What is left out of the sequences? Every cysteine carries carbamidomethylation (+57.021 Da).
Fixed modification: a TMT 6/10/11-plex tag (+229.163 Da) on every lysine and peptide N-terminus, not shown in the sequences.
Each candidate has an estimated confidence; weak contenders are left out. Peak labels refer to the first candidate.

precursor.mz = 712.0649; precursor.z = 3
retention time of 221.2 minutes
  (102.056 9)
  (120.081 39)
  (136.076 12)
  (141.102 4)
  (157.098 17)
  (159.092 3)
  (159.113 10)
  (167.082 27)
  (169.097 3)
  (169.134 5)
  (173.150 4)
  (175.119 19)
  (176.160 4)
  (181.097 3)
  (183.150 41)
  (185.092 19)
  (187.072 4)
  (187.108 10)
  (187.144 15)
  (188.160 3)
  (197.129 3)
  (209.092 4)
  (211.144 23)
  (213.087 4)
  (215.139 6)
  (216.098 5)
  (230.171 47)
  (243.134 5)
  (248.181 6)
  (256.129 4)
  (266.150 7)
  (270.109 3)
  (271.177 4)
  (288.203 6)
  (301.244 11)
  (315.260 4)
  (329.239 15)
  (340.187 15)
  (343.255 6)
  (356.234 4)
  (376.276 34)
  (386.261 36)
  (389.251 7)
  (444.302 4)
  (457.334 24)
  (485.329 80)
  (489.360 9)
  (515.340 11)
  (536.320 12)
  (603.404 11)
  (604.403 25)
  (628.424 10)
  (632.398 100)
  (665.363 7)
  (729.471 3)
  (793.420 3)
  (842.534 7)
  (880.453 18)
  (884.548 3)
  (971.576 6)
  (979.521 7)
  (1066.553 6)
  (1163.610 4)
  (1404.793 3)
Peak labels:
* 175.12 = y1 +R
* 288.20 = y2 +L
* 389.25 = y3 +T
* 536.32 = y4 +F
* 665.36 = y5 +E
* 793.42 = y6 +Q
* 880.45 = y7 +S
* 979.52 = y8 +V
* 1066.55 = y9 +S
* 1163.61 = y10 +P
* 329.24 = b1 +V
* 386.26 = b2 +G
* 485.33 = b3 +V
* 632.40 = b4 +F
* 842.53 = b6 +PL
* 971.58 = b7 +E
* 271.18 = y2-NH3
* 301.24 = a1
* 457.33 = a3
* 604.40 = a4
* 157.10 = GV internal
* 159.11 = SV-CO internal
* 167.08 = PS-H2O internal
* 169.10 = SV-H2O internal
* 183.15 = PL-CO internal
* 185.09 = PS internal
* 187.11 = SV internal
* 187.14 = TL-CO internal
* 197.13 = TL-H2O internal
* 211.14 = PL internal
* 215.14 = TL internal
* 216.10 = SQ internal
* 243.13 = LE internal
* 340.19 = PLE internal
* 102.06 = immonium E
* 120.08 = immonium F
* 230.17 = whole tag
What it could be: {"VGVFPLEPSVSQEFTLR": "99%"}
Mods: only the fixed ones
Precursor error: +2.6 ppm
Share of listed intensity explained: 80%
Backbone bonds with an ion: 15 of 16
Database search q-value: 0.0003
Residues whose order the peaks leave open: P5-L6
Probably mixed in: LTALTATLDGETINLK/3 at m/z 711.43, with y1 376.28, b2 444.30, y2 489.36, b3 515.34, y3 603.40, b4 628.42, b5 729.47

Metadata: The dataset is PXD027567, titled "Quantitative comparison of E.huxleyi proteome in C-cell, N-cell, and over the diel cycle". The sample was prepared from Emiliania huxleyi. Peptides were produced with trypsin as the protease. These are HCD spectra acquired on Q Exactive HF.